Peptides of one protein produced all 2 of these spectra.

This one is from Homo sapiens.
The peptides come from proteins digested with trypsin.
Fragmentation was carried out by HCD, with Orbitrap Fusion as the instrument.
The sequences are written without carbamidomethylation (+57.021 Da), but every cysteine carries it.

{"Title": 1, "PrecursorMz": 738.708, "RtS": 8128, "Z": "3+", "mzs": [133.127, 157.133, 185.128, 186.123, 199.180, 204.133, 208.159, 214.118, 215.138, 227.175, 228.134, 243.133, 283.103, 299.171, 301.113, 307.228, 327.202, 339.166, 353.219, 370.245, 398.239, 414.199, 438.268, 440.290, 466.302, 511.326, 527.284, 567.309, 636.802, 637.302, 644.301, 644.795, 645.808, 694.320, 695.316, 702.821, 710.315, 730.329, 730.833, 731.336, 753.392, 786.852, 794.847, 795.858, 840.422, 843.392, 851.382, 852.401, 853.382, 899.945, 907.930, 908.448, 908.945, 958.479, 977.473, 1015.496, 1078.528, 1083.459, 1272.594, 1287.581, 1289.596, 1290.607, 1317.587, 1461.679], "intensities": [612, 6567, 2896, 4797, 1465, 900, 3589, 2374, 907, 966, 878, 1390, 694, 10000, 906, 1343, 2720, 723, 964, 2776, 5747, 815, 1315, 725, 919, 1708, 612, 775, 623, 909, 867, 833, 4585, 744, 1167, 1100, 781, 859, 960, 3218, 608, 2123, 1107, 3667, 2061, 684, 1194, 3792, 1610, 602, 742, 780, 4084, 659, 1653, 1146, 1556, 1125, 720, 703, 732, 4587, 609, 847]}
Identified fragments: {"208.159": "y2", "307.228": "y3", "438.268": "y4", "567.309": "y5", "753.392": "y6", "840.422": "y7", "977.473": "y8", "1078.528": "y9", "1290.607": "y11", "645.808": "y11 2+", "702.821": "y12 2+", "1461.679": "y13", "731.336": "y13 2+", "795.858": "y14 2+", "852.401": "y15 2+", "908.945": "y16 2+", "958.479": "y17 2+", "1015.496": "y18 2+", "185.128": "b2", "299.171": "b3", "398.239": "b4", "511.326": "b5", "133.127": "y1-H2O", "1272.594": "y11-H2O", "636.802": "y11-H2O 2+", "694.320": "y12-NH3 2+", "786.852": "y14-H2O 2+", "843.392": "y15-H2O 2+", "899.945": "y16-H2O 2+", "157.133": "a2", "370.245": "a4", "186.123": "internal-NV-CO", "199.180": "internal-LL-CO", "214.118": "internal-NV", "215.138": "internal-LE-CO", "227.175": "internal-LL", "228.134": "internal-IN", "243.133": "internal-LE", "283.103": "internal-EGN-H2O", "301.113": "internal-EGN", "327.202": "internal-INV", "414.199": "internal-LEGN", "637.302": "y11-H2O 2+ 13C"}
Likeliest peptide: AINVLLEGNPDTHSWEMVGK(+4)
Confidence: almost certain

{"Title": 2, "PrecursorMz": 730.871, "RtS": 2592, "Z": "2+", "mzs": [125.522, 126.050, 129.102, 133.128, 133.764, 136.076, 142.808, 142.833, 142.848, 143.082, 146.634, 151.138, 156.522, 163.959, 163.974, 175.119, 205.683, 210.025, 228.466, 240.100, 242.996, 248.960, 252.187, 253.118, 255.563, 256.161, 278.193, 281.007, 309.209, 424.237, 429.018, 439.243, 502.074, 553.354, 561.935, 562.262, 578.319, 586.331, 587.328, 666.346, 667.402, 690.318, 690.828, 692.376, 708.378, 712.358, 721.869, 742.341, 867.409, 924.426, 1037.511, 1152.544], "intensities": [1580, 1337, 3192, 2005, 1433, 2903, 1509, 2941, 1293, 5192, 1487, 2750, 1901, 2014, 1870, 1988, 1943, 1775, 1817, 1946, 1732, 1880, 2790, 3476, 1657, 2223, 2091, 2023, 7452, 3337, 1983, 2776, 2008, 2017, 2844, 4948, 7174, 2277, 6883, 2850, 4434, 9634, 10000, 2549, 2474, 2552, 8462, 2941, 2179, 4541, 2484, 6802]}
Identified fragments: {"151.138": "y1", "252.187": "y2", "309.209": "y3", "424.237": "y4", "708.378": "y7", "666.346": "y12 2+", "439.243": "b3", "867.409": "b7", "924.426": "b8", "1037.511": "b9", "1152.544": "b10", "133.128": "y1-H2O", "721.869": "prec-H2O 2+"}
Likeliest peptide: EFR(+6)GQENGLDGTK(+4)
Confidence: almost certain

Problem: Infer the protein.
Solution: Ubiquitin-associated protein 2-like (UBAP2L, Q14157).

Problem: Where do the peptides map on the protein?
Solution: AINVLLEGNPDTHSWEMVGK (82-101), EFRGQENGLDGTK (149-161).

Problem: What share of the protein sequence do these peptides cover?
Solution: 33 out of 1087 residues (3%).